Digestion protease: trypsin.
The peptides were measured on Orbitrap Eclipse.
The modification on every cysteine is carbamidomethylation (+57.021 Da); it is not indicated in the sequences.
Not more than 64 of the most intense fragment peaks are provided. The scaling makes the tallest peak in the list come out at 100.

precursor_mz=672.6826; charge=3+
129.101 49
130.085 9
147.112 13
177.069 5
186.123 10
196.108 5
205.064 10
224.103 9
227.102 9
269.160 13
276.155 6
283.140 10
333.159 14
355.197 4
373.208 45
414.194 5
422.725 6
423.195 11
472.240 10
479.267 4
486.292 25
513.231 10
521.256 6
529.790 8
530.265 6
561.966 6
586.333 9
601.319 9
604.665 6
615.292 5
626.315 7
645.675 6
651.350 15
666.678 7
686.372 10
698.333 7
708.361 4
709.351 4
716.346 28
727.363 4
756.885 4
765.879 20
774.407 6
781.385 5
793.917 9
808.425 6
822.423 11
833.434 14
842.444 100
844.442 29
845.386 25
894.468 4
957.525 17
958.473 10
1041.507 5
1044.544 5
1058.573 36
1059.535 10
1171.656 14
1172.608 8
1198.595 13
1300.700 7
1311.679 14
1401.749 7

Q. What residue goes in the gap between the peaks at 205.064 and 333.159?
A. Gap: 128.095 | Match: lysine (K) | Residue mass: 128.095

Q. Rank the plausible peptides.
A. M[Oxidation]GKPGQTEITLKDDLPEK
Match probability: 0.99

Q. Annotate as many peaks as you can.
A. y(1)-H2O at 129.10, y(1)-NH3 at 130.09, y(1) at 147.11, a(2) at 177.07, int GK at 186.12, b(2) at 205.06, int PE at 227.10, b(3)-CH4SO at 269.16, y(2) at 276.16, int PGQ at 283.14, b(3) at 333.16, y(3)-H2O at 355.20, y(3) at 373.21, b(8)-H2O²⁺ at 414.19, y(7)²⁺ at 422.73, b(8)²⁺ at 423.20, int QTEI at 472.24, y(8)²⁺ at 479.27, y(4) at 486.29, int PGQTE at 513.23, b(10)-H2O²⁺ at 521.26, y(9)²⁺ at 529.79, b(10)²⁺ at 530.27, y(15)³⁺ at 561.97, y(10)²⁺ at 586.33, y(5) at 601.32, y(16)³⁺ at 604.67, b(6) at 615.29, int PGQTEI at 626.32, prec-CH4SO³⁺ at 651.35, prec-H2O³⁺ at 666.68, b(7)-H2O at 698.33, b(13)²⁺ at 708.36, b(7) at 716.35, b(14)²⁺ at 765.88, b(8)-CH4SO at 781.39, y(14)²⁺ at 793.92, b(15)²⁺ at 822.42, y(15)-H2O²⁺ at 833.43, y(15)²⁺ at 842.44, y(7) at 844.44, b(8) at 845.39, b(9)-CH4SO at 894.47, y(8) at 957.53, b(9) at 958.47, b(10)-H2O at 1041.51, y(9) at 1058.57, y(10) at 1171.66, b(11) at 1172.61, b(12) at 1300.70, y(12) at 1401.75